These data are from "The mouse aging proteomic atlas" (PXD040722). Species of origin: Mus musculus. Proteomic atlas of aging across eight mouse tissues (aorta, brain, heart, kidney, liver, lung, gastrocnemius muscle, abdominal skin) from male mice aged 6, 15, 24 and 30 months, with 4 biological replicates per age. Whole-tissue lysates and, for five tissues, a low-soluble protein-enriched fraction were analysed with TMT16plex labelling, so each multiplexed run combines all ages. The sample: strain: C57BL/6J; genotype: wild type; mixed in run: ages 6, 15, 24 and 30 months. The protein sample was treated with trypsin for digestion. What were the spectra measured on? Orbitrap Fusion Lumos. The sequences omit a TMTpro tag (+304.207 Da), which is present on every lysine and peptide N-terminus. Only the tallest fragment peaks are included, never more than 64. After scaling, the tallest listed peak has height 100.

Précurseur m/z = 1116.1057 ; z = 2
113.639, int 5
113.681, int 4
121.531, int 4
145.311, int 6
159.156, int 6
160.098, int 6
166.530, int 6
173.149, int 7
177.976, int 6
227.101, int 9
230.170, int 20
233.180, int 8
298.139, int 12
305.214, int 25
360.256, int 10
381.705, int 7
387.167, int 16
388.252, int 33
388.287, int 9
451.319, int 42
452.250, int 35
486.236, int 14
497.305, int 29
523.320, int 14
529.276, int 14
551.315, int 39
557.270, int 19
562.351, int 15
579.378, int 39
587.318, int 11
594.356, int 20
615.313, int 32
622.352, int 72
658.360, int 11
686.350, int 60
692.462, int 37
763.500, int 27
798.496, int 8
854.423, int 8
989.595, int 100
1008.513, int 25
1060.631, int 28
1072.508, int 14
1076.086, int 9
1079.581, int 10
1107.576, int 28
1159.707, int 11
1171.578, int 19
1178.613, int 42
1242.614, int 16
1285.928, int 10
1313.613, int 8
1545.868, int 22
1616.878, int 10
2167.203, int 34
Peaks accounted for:
| m/z | ion |
|---|---|
| 451.319 | y1 |
| 579.378 | y2 |
| 692.462 | y3 |
| 763.500 | y4 |
| 989.595 | y6 |
| 1060.631 | y7 |
| 1159.707 | y8 |
| 1545.868 | y11 |
| 452.250 | b1 |
| 615.313 | b2 |
| 686.350 | b3 |
| 1072.508 | b6 |
| 1171.578 | b7 |
| 1242.614 | b8 |
| 562.351 | y2-NH3 |
| 551.315 | b2-CH4SO |
| 622.352 | b3-CH4SO |
| 1008.513 | b6-CH4SO |
| 1107.576 | b7-CH4SO |
| 1178.613 | b8-CH4SO |
| 587.318 | a2 |
| 658.360 | a3 |
| 227.101 | internal PE |
| 298.139 | internal APE |
| 387.167 | internal PAW(+31.99) |
| 486.236 | internal PAW(+31.99)V |
| 557.270 | internal PAW(+31.99)VA |
| 305.214 | tag ion |
Sequence: M(+15.99)YAPAW(+31.99)VAPEALQK 0.85
PTMs: oxidation on M1 and dioxidation on W6
Formula: C90[13C]14H161N19[15N]4O28S
Precursor error: +0.7 ppm
Share of listed intensity explained: 72%
Bonds covered: 10 of 13
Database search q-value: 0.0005
From protein: Scaffold protein ILK (Ilk, O55222)
Organism: Mus musculus
Precursor neutral mass: 2230.197 Da
Stretches of unproven order: P4-W6, P9-E10